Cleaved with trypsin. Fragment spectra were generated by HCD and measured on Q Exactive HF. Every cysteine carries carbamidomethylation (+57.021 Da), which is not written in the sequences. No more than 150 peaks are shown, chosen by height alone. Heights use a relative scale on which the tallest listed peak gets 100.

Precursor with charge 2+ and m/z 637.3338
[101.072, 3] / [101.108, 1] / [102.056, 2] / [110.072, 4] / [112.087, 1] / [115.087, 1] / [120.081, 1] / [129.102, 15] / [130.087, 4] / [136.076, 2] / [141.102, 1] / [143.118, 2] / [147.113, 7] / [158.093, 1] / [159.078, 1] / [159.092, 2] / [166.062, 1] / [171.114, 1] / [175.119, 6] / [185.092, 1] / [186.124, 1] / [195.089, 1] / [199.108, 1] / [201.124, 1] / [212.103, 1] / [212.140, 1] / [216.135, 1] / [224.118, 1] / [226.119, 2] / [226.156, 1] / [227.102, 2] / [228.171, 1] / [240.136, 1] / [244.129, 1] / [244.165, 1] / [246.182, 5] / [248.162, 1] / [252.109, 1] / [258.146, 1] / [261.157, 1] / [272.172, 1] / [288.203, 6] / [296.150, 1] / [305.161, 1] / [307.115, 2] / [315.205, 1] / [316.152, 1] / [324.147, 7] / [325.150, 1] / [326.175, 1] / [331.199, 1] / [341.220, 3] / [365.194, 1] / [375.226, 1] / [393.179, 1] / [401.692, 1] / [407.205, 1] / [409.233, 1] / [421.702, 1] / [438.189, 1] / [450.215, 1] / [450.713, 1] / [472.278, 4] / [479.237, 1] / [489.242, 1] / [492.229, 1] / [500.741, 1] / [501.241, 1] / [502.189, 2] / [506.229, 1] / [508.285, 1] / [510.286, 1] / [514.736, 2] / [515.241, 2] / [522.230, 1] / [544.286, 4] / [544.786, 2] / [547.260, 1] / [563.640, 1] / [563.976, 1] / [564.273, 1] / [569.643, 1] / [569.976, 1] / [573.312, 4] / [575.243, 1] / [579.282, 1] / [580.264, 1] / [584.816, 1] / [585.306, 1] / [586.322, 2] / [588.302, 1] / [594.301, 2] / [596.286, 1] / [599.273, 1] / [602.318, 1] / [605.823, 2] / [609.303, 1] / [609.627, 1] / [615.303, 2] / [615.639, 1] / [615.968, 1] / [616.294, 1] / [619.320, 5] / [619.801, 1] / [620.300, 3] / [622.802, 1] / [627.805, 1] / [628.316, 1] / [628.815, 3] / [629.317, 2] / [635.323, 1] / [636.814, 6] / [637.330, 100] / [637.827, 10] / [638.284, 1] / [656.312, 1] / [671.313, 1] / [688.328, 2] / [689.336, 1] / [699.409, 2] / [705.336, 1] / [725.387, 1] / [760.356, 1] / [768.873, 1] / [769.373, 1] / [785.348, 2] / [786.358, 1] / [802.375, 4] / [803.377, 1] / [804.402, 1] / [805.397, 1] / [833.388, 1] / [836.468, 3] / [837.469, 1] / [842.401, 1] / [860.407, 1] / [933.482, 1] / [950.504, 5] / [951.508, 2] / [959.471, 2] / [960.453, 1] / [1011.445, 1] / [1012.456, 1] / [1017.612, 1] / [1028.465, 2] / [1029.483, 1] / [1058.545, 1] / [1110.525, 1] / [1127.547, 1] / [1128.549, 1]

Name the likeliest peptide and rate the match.
WHNHLNPEVK, probable, 90%

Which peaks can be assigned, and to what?
101.11,immonium K
102.06,immonium E
110.07,immonium H
129.10,y(1)-H2O+
130.09,y(1)-NH3+
147.11,y(1)+
159.09,immonium W
199.11,PE-CO internal
212.10,NP internal
227.10,PE internal
228.17,y(2)-H2O+
246.18,y(2)+
252.11,HN internal
296.15,a(2)+
324.15,b(2)+
325.15,b(2)+ M+1
365.19,NHL internal
375.23,y(3)+
393.18,b(6)-NH3++
401.69,b(6)++
438.19,b(3)+
450.22,b(7)++
450.71,b(7)++ M+1
472.28,y(4)+
479.24,NHLN internal
506.23,b(8)-NH3++
514.74,b(8)++
515.24,b(8)++ M+1
544.29,y(9)++
544.79,y(9)++ M+1
564.27,b(9)++
575.24,b(4)+
586.32,y(5)+
628.32,precursor-H2O++
628.82,precursor-NH3++
629.32,precursor-NH3++ M+1
637.33,precursor++
637.83,precursor++ M+1
671.31,b(5)-NH3+
688.33,b(5)+
689.34,b(5)+ M+1
699.41,y(6)+
785.35,b(6)-NH3+
786.36,b(6)-NH3+ M+1
802.38,b(6)+
803.38,b(6)+ M+1
836.47,y(7)+
837.47,y(7)+ M+1
933.48,y(8)-NH3+
950.50,y(8)+
951.51,y(8)+ M+1
1011.45,b(8)-NH3+
1012.46,b(8)-NH3+ M+1
1028.47,b(8)+
1110.53,b(9)-NH3+
1127.55,b(9)+
1128.55,b(9)+ M+1

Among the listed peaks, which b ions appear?
b2, b3, b4, b5, b6, b7, b8 and b9.

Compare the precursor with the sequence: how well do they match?
Since the calculated m/z is 637.3255, the error works out to +13.1 ppm.

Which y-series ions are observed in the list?
y1, y2, y3, y4, y5, y6, y7, y8 and y9.

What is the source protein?
Transcriptional activator Myb (MYB, P10242), residues 134 to 143; the same sequence is also encoded elsewhere (other genes: 2).